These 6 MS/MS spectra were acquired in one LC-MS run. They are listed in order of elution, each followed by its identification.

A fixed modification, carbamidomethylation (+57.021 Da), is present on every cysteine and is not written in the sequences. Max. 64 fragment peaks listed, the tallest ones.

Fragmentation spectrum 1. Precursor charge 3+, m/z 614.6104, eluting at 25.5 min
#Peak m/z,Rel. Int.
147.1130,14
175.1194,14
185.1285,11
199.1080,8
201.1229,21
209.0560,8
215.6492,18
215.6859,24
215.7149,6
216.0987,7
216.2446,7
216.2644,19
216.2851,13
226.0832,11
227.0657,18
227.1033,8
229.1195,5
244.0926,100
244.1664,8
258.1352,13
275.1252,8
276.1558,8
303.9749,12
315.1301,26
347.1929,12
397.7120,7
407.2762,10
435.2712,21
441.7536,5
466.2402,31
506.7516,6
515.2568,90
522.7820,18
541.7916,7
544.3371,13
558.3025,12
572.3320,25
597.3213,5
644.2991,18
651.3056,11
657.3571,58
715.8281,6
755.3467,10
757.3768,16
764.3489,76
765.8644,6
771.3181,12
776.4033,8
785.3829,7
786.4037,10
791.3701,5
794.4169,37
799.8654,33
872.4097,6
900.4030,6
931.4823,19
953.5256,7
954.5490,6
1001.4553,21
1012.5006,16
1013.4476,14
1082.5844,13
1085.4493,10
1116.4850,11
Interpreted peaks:
175.1194	y1 +R
515.2568	y4 +PQD
258.1352	y4 2+
644.2991	y5 +E
757.3768	y6 +L
872.4097	y7 +D
1001.4553	y8 +E
1116.4850	y9 +D
651.3056	y11 2+ +GK
715.8281	y12 2+ +E
764.3489	y13 2+ +P
799.8654	y14 2+ +A
244.0926	b2 +DQ
315.1301	b3 +A
1085.4493	b10
755.3467	y13-H2O 2+
226.0832	b2-H2O
227.0657	b2-NH3
216.0987	a2
199.1080	int. PE-CO
201.1229	int. DL-CO
227.1033	int. PE
229.1195	int. DL
Peptide: DQAPEGKDEDLEPQDR, near certain
Error: +1.0 ppm
Bonds covered: 11 of 15
Protein's organism: Bos taurus
Neutral mass: 1840.809 Da
Order not shown by the fragments: D1-Q2, G6-K7, P13-D15

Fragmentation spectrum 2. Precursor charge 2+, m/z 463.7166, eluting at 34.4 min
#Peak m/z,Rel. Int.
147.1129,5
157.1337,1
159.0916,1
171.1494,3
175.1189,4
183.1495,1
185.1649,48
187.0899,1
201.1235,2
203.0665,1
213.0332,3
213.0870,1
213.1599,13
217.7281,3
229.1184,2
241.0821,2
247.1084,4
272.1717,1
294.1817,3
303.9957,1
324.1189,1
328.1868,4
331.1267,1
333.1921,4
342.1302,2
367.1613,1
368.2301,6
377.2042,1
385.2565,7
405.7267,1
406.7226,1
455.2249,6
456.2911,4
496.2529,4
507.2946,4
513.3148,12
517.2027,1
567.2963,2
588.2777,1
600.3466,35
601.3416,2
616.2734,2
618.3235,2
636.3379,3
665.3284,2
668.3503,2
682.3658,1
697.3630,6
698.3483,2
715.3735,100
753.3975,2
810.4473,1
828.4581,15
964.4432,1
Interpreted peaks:
147.1129	y1 +K
333.1921	y2 +W
496.2529	y3 +Y
567.2963	y4 +A
668.3503	y5 +T
241.0821	b2-H2O
342.1302	b3-H2O
159.0916	imm(W)
Peptide: EETAYWK, very likely
Error: +0.5 ppm
Bonds covered: 5 of 6
Protein's organism: Bos taurus
Neutral mass: 925.419 Da
Order not shown by the fragments: none
Likely interfering peptide: VLDSGAPIR, charge 2, m/z 464.27; its peaks: y1 175.1189, b2 213.1599, b3 328.1868, y3 385.2565, y4 456.2911, y5 513.3148, y6 600.3466, y7 715.3735, y8 828.4581

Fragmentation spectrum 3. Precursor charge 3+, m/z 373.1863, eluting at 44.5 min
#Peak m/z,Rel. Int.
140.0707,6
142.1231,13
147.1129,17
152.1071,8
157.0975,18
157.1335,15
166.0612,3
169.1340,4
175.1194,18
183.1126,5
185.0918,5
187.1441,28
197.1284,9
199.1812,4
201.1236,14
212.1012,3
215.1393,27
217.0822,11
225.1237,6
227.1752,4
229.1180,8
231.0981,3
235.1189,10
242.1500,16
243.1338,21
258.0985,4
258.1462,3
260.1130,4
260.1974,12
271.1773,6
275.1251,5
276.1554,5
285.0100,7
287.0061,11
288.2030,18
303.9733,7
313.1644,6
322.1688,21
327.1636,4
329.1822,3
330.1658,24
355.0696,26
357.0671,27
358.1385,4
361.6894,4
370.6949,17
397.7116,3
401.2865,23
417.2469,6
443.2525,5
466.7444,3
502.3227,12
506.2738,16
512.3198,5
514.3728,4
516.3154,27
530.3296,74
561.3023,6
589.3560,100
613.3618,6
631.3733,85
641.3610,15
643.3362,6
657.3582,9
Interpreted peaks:
175.1194	y1 +R
506.2738	y4 +SFP
643.3362	y5 +H
322.1688	y5 2+
370.6949	y6 2+ +P
231.0981	b2 +ET
313.1644	y5-H2O 2+
361.6894	y6-H2O 2+
Peptide: ETFPHSFPR, very likely
Error: +1.6 ppm
Bonds covered: 5 of 8
Protein's organism: Bos taurus
Neutral mass: 1116.537 Da
Order not shown by the fragments: E1-T2, S6-P8

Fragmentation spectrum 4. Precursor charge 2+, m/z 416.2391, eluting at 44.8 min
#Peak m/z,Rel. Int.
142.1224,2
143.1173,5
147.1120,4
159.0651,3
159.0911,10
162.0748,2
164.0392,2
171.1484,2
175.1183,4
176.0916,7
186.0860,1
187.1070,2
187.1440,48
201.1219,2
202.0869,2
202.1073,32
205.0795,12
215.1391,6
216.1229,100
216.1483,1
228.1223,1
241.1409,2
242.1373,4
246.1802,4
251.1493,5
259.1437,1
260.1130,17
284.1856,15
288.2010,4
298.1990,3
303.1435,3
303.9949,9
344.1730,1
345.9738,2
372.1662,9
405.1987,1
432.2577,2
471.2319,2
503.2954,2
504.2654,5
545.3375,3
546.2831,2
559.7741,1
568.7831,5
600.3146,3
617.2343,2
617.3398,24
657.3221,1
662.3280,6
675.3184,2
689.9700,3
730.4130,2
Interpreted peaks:
147.1120	y1 +K
246.1802	y2 +V
432.2577	y3 +W
503.2954	y4 +A
617.3398	y5 +N
730.4130	y6 +I
215.1391	b2 +TI
600.3146	y5-NH3
187.1440	a2
372.1662	int. NAW
471.2319	int. NAWV
159.0911	imm(W)
Peptide: TINAWVK, near certain
Error: -1.7 ppm
Bonds covered: 6 of 6
Protein's organism: Bos taurus
Neutral mass: 830.464 Da
Order not shown by the fragments: none

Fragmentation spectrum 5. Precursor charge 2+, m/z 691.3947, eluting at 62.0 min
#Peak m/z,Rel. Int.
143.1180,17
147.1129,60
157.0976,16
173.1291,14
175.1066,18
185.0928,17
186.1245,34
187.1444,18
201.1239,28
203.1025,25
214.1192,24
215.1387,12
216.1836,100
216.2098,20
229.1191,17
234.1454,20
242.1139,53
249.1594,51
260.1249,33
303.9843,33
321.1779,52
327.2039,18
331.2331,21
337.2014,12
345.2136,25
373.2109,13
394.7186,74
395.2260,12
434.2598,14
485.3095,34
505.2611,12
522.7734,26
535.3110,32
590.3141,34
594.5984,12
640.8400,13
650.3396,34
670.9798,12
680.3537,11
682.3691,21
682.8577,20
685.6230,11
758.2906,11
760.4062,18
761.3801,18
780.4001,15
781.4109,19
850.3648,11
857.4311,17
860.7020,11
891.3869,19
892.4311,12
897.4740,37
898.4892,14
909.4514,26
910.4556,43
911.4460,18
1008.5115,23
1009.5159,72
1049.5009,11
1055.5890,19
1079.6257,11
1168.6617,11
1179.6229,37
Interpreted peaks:
147.1129	y1 +K
485.3095	y4 +PLQ
1055.5890	y9
1168.6617	y10 +L
214.1192	b2 +NV
327.2039	b3 +L
897.4740	b8
186.1245	a2
Peptide: NVLAEVRDPLQK, very likely
Error: +1.7 ppm
Bonds covered: 4 of 11
Protein's organism: Bos taurus
Neutral mass: 1380.775 Da
Order not shown by the fragments: N1-V2, A4-D8, P9-Q11
Likely interfering peptide: TTGIVETHFTFK, charge 2, m/z 690.86; its peaks: b2 203.1025, b3 260.1249, b4 373.2109, y7 909.4514, y8 1008.5115

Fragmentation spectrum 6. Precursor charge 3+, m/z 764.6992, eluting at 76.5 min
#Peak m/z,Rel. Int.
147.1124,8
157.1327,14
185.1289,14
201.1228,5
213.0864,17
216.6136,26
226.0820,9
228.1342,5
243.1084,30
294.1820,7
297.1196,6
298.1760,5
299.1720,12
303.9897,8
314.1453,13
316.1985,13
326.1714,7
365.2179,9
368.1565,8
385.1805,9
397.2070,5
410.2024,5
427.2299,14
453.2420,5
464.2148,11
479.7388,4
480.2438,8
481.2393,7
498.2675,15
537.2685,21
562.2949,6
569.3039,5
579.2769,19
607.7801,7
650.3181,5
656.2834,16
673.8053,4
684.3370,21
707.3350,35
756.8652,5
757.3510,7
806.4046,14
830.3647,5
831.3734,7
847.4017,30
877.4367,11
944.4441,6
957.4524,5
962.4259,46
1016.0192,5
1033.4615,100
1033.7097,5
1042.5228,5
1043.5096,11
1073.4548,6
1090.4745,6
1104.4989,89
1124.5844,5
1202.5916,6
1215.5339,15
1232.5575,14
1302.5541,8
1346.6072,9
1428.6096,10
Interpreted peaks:
147.1124	y1 +K
579.2769	y5
650.3181	y6 +A
707.3350	y7 +G
806.4046	y8 +V
877.4367	y9 +A
1202.5916	y12 +PDI
228.1342	b2 +NI
1090.4745	b10
1302.5541	b12 +PD
464.2148	y4-H2O
1073.4548	b10-NH3
Peptide: NIGDINQDGYPDIAVGAPYDGK, very likely
Error: +2.3 ppm
Bonds covered: 9 of 21
Protein's organism: Bos taurus
Neutral mass: 2291.076 Da
Order not shown by the fragments: N1-I2, G3-Y10, P11-D12, P18-G21

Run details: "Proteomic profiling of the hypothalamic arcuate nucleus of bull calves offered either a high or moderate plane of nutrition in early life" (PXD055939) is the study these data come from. Origin (species): Bos taurus. The study asks how a high versus moderate plane of nutrition from 2 to 12 weeks of age affects the proteome of the hypothalamic arcuate nucleus in dairy bull calves, in the context of earlier reproductive development. Arcuate nucleus tissue was collected at 12 weeks of age from calves in both diet groups and analysed by label-free proteomics, alongside miRNA and mRNA sequencing. The sample: material: hypothalamic arcuate nucleus. Cleaved with trypsin. Recorded with HCD fragmentation (instrument: Q Exactive HF).